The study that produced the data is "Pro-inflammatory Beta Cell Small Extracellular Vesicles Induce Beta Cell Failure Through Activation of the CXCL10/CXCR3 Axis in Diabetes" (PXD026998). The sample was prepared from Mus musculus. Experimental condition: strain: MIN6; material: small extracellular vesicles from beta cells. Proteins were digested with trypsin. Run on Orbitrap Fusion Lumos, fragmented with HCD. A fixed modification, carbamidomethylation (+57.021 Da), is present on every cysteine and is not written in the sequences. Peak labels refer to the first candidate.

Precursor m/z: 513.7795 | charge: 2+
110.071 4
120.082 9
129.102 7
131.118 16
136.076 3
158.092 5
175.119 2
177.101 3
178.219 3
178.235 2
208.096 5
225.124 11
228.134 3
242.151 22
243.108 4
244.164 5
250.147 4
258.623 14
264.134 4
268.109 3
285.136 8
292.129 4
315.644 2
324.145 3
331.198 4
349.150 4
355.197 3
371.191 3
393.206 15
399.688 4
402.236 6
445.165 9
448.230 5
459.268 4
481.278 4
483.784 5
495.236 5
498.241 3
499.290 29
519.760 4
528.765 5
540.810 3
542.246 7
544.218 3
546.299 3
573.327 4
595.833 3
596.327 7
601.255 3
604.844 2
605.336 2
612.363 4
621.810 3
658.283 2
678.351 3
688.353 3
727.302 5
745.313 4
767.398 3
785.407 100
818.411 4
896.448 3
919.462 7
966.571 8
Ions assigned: y2 +PK = 244.164; y3 +S = 331.198; y5 +EL = 573.327; y6 +D = 688.353; y7 +P = 785.407; y7^2 = 393.206; b2 +LQ = 242.151; y1-18 = 129.102; y7-18 = 767.398; y8-18^2 = 448.230; b2-17 = 225.124; b6-18 = 678.351; internal-PDELS = 542.246
Peptide matches:
* LQPDELSPK (prob. 99%)
Elemental formula: C45H75N11O16; Calculated mass: 1025.5393 Da; Mass error: +5.0 ppm; Share of listed intensity explained: 42%; Cleavages seen: 5 of 8; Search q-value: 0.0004; Source protein: Receptor-type tyrosine-protein phosphatase N2 (Ptprn2, P80560); Neutral mass: 1025.544 Da; Stretches of unproven order: L1-Q2, E5-L6, P8-K9
Looks chimeric with: NALWHTGNTSGQVR [z=3] - y1 = 175.119; y4 = 459.268; y5 = 546.299; y8 = 818.411; y9 = 919.462